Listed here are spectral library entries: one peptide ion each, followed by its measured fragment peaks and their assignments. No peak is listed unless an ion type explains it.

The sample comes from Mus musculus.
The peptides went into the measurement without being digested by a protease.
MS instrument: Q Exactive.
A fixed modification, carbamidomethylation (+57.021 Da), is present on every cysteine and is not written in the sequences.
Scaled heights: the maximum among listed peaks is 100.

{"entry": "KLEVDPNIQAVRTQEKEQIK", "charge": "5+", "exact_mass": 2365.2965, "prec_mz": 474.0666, "msms": [[129.102, 37.2, "y1-H2O+"], [130.086, 5.7, "y1-NH3+"], [147.112, 8.1, "y1+"], [212.102, 13.1, "PN internal"], [242.186, 5.0, "b2+"], [260.196, 5.5, "y2+"], [325.186, 5.5, "PNI internal"], [353.218, 4.6, "b3-H2O+"], [371.228, 16.1, "b3+"], [470.297, 17.4, "b4+"], [585.323, 28.6, "b5+"], [796.413, 6.8, "b7+"], [1159.643, 8.3, "y9+"], [1258.710, 15.4, "y10+"], [1312.708, 8.4, "y11-NH3+"], [1329.742, 75.0, "y11+"], [1439.782, 22.8, "y12-H2O+"], [1440.781, 38.2, "y12-NH3+"], [1457.803, 50.1, "y12+"], [1570.892, 33.7, "y13+"], [1667.908, 5.2, "y14-NH3+"], [1684.930, 11.4, "y14+"], [1764.953, 49.1, "y15-NH3+"], [1781.982, 100.0, "y15+"]]}
ID confidence: 99%

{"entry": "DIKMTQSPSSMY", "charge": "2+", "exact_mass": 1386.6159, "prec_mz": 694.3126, "msms": [[101.071, 32.8, "immonium Q"], [104.053, 81.2, "immonium M"], [136.076, 100.0, "immonium Y"], [182.081, 72.7, "y1+"], [201.123, 92.2, "a2+"], [229.118, 25.1, "b2+"], [254.113, 30.3, "SPS-H2O internal"], [272.124, 25.9, "SPS internal"], [313.121, 32.6, "y2+"], [451.229, 29.3, "b8++"], [584.236, 34.6, "y5+"], [717.360, 29.2, "b6+"], [786.381, 29.1, "b7-H2O+"], [804.391, 43.2, "b7+"], [970.465, 25.8, "b9-H2O+"], [1057.498, 34.8, "b10-H2O+"], [1075.506, 22.6, "b10+"]]}
ID confidence: 99%